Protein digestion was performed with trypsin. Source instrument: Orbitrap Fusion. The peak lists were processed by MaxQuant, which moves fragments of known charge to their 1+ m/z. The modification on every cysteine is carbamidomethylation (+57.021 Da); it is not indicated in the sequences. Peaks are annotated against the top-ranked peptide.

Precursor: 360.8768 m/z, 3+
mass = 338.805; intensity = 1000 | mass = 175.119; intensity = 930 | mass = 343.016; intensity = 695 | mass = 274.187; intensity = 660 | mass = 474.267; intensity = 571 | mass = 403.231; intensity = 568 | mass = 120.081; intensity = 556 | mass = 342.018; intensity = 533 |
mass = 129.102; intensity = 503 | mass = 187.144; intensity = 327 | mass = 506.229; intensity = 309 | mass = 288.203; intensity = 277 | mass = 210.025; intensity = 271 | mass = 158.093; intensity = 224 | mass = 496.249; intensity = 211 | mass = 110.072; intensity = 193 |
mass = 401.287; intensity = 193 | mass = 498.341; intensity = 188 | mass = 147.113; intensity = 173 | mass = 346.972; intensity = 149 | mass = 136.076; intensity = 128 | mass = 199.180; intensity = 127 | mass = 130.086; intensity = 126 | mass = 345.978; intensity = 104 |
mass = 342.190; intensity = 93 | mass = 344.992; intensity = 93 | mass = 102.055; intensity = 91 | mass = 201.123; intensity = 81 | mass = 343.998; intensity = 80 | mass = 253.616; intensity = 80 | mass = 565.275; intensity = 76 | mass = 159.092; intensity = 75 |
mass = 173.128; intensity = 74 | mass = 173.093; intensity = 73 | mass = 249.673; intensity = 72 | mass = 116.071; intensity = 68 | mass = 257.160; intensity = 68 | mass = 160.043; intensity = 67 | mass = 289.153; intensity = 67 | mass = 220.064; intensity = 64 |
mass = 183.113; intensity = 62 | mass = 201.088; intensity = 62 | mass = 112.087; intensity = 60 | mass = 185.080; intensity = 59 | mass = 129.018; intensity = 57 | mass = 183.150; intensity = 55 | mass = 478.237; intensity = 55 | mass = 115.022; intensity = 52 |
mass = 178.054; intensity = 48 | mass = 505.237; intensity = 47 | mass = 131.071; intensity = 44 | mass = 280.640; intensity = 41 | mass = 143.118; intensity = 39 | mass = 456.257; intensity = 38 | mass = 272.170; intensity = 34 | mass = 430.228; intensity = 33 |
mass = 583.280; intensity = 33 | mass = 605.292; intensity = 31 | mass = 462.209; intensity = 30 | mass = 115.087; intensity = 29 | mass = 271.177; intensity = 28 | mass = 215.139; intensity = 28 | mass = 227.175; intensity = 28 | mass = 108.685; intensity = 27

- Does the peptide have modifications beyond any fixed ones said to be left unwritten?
  No reportable modification.

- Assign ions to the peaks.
  110.07 = immonium H; 112.09 = immonium R-NH3; 158.09 = y(1)-NH3+; 173.13 = a(2)+; 175.12 = y(1)+; 183.11 = b(2)-H2O+; 201.12 = b(2)+; 249.67 = y(4)++; 271.18 = y(2)-NH3+; 288.20 = y(2)+; 401.29 = y(3)+; 478.24 = b(5)-H2O+; 496.25 = b(5)+; 498.34 = y(4)+; 565.28 = b(6)-H2O+; 583.28 = b(6)+

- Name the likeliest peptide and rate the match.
  SIHSASPIIR (very strong)

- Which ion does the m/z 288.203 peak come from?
  You are looking at y(2)+ at m/z 288.203, which corresponds to the last 2 residues (IR), charge 1+.